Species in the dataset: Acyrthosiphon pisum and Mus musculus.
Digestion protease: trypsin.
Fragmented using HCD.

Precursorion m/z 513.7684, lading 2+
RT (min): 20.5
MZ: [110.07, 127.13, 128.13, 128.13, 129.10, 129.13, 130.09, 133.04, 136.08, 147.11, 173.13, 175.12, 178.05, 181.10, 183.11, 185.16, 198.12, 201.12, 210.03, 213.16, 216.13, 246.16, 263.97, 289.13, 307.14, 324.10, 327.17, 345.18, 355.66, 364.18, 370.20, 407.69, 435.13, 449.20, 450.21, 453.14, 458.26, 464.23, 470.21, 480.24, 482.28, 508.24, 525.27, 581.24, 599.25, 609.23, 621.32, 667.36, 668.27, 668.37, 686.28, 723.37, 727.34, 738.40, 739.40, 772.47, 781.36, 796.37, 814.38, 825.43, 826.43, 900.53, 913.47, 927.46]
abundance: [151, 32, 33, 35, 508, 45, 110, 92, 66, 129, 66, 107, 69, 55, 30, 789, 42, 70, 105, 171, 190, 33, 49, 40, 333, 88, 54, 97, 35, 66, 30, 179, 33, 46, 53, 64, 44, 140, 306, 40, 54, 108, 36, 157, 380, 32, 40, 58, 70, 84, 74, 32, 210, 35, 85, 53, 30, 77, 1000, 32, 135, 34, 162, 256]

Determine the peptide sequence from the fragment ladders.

Precursor at m/z 513.7684 and 2+, hence neutral mass 1025.522 Da.

Series: y; read from: C-terminus; start: water plus a proton (19.018):
y1 147.11: +128.09 = K
y2 307.14: +160.03 = C(+57.02)
y3 470.21: +163.07 = Y
y4 599.25: +129.04 = E
y5 727.34: +128.09 = K
y6 814.38: +87.04 = S
y7 927.46: +113.08 = L/I
Spacing between the final y ion and MH+: 99.07 = V

The peptide in the match is VLSKEYC[Carbamidomethyl]K, at 1025.522 Da by calculation. The masses do not tell L from I, so that choice is not read from the ladders.

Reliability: 99%
Labelled peaks: 814.38 -> y(6), 185.16 -> a(2), 129.10 -> y(1)-18, 599.25 -> y(4), 307.14 -> y(2), 470.21 -> y(3), 927.46 -> y(7), 727.34 -> y(5), 216.13 -> internal SK, 407.69 -> y(6)(2+), 213.16 -> b(2), 581.24 -> y(4)-18, 464.23 -> y(7)(2+), 147.11 -> y(1), 130.09 -> y(1)-17, 508.24 -> internal SKEY, 345.18 -> internal SKE, 133.04 -> imm(C(cam)), 324.10 -> internal YC[Carbamidomethyl], 796.37 -> y(6)-18, 201.12 -> internal LS, 136.08 -> imm(Y), 364.18 -> y(5)(2+), 173.13 -> internal LS-28, 453.14 -> internal EYC[Carbamidomethyl], 327.17 -> internal SKE-18, 458.26 -> internal LSKE, 198.12 -> internal SK-18, 289.13 -> y(2)-18, 355.66 -> y(5)-17(2+), 435.13 -> internal EYC[Carbamidomethyl]-18, 183.11 -> internal LS-18